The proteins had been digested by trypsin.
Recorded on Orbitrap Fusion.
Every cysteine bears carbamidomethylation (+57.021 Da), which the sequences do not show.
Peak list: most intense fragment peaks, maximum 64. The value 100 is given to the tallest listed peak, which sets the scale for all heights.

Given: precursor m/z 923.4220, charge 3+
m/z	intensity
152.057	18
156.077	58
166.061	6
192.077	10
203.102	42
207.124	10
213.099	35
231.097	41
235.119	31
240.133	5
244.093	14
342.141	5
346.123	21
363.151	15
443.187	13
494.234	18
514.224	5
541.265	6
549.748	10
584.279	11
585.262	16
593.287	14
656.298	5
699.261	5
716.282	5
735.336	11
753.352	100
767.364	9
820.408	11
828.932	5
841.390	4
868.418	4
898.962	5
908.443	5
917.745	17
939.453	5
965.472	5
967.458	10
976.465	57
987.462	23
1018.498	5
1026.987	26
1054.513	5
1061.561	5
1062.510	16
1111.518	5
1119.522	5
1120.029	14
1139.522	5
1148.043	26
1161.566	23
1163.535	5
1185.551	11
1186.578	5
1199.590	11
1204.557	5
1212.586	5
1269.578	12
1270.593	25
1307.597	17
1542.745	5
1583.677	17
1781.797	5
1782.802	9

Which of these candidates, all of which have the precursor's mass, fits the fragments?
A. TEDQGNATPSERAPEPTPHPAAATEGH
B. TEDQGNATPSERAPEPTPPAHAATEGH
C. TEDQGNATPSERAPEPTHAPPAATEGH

TEDQGNATPSERAPEPTPHPAAATEGH, choice A. Matched b and y ion counts: 24 for A, 22 for B and 22 for C.

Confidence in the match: 0.99
Fragment ions: 156.08 = y1 | 203.10 = a2 | 207.12 = int. PH-CO | 213.10 = y2 | 231.10 = b2 | 235.12 = int. PH | 240.13 = int. PAA | 244.09 = int. DQ | 342.14 = y3 | 346.12 = b3 | 443.19 = y4 | 494.23 = y10^2 | 514.22 = y5 | 584.28 = y12-H2O^2 | 585.26 = y6 | 593.29 = y12^2 | 656.30 = y7 | 699.26 = b7-NH3 | 716.28 = b7 | 735.34 = y8-H2O | 753.35 = y8 | 917.75 = precursor-NH3^3 | 967.46 = y19-H2O^2 | 976.47 = y19^2 | 987.46 = y10 | 1026.99 = y20^2 | 1062.51 = y21^2 | 1119.52 = y22^2 | 1139.52 = y23-NH3^2 | 1148.04 = y23^2 | 1163.54 = b23^2 | 1185.55 = y12 | 1269.58 = y25^2 | 1583.68 = b15 | 1781.80 = b17 | 1782.80 = b17 M+1